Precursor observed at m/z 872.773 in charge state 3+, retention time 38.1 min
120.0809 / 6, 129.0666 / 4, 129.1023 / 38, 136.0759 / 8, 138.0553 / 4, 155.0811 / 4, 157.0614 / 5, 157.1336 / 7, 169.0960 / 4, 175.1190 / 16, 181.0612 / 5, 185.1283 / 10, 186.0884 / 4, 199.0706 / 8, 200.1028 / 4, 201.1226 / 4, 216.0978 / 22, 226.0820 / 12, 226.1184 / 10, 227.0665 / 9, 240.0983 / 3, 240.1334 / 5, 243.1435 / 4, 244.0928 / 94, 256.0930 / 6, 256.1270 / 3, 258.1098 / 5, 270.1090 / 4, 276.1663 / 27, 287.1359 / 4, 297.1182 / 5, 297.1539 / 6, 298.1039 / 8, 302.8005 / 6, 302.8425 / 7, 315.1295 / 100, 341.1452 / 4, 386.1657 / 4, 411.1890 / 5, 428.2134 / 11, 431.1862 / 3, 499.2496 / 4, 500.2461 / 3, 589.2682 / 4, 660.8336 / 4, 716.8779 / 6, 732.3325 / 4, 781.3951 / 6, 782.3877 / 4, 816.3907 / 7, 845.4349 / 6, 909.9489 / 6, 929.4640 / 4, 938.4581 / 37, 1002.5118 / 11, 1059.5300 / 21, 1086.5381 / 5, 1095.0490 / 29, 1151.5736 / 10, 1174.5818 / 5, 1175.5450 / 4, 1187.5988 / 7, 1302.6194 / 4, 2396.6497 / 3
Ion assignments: {"175.1190": "y(1)", "276.1663": "y(2)", "716.8779": "y(13)++", "781.3951": "y(14)++", "845.4349": "y(15)++", "909.9489": "y(16)++", "938.4581": "y(17)++", "1002.5118": "y(18)++", "1059.5300": "y(19)++", "1095.0490": "y(20)++", "244.0928": "b(2)", "315.1295": "b(3)", "428.2134": "b(4)", "499.2496": "b(5)", "816.3907": "y(7)-NH3", "1174.5818": "y(11)-NH3", "1086.5381": "y(20)-NH3++", "226.0820": "b(2)-H2O", "227.0665": "b(2)-NH3", "297.1182": "b(3)-H2O", "298.1039": "b(3)-NH3", "411.1890": "b(4)-NH3", "216.0978": "a(2)", "287.1359": "a(3)", "157.1336": "int(AI-CO)", "185.1283": "int(AI)", "186.0884": "int(AN)", "201.1226": "int(LS)", "240.0983": "int(EQ-H2O)", "243.1435": "int(NK)", "258.1098": "int(EQ)"}
First choice: NEAIANKGEQEIQSGTLSGQRETR [0.99]
Molecular formula: C105H178N36O42 | Bond coverage: 12 of 23 | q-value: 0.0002

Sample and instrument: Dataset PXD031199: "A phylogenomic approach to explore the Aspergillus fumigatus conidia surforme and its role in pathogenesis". Sample details: material: conidial surface peptides (trypsin shaving); medium: potato dextrose agar. The enzyme used for digestion was trypsin. MS/MS acquired on Q Exactive HF.